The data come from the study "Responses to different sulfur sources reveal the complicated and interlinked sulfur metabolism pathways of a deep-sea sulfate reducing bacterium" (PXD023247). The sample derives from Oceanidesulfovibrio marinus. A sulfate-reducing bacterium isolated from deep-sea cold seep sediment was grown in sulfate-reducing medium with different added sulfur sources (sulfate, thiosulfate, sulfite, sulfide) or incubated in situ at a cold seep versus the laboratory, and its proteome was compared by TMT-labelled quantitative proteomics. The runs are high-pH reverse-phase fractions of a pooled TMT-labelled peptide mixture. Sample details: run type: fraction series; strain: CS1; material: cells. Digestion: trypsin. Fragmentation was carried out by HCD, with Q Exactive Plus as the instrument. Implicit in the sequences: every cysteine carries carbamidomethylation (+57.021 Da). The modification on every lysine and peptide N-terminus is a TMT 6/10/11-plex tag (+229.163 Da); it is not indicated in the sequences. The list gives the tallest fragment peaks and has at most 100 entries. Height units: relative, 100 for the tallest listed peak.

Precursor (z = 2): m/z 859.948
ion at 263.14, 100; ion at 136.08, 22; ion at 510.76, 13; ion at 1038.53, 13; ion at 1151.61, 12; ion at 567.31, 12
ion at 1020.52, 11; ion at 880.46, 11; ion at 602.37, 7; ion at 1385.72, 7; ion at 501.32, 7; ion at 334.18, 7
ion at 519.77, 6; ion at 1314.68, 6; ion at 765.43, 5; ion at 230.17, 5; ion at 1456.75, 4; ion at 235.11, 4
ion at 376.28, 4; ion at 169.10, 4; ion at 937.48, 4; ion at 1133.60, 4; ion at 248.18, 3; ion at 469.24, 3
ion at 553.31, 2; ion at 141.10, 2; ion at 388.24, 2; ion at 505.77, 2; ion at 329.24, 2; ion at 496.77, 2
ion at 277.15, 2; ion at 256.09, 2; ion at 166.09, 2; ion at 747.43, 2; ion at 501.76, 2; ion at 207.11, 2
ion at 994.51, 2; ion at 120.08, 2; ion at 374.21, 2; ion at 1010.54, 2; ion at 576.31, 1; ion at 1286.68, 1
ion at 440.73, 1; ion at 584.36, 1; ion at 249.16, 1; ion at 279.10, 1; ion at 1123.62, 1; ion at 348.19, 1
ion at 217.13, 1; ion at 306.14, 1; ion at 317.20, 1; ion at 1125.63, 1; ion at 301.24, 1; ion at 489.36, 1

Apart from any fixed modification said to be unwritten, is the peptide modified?
No, none.

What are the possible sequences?
SALTYDGTLYAAPF (very high)

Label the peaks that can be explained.
166.09 → y(1)
263.14 → y(2)
334.18 → y(3)
317.20 → b(1)
388.24 → b(2)
501.32 → b(3)
602.37 → b(4)
765.43 → b(5)
880.46 → b(6)
937.48 → b(7)
1038.53 → b(8)
1151.61 → b(9)
1314.68 → b(10)
1385.72 → b(11)
1456.75 → b(12)
584.36 → b(4)-H2O
747.43 → b(5)-H2O
1020.52 → b(8)-H2O
1133.60 → b(9)-H2O
1010.54 → a(8)
1123.62 → a(9)
1286.68 → a(10)
141.10 → internal-AP-CO
169.10 → internal-AP
207.11 → internal-YA-CO
235.11 → internal-YA
249.16 → internal-LY-CO
277.15 → internal-LY
279.10 → internal-YD
306.14 → internal-YAA
348.19 → internal-LYA
120.08 → immonium F
136.08 → immonium Y
230.17 → whole tag

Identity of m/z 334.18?
The peak at m/z 334.18 is y(3): the last 3 residues (APF), charge 1+.

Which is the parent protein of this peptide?
Sugar ABC transporter substrate-binding protein (E8L03_11650, A0ABX6NKW4), residues 109 to 122; number of other genes with the same peptide: 1.

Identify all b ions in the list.
b1, b2, b3, b4, b5, b6, b7, b8, b9, b10, b11 and b12.

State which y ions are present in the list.
y1, y2 and y3.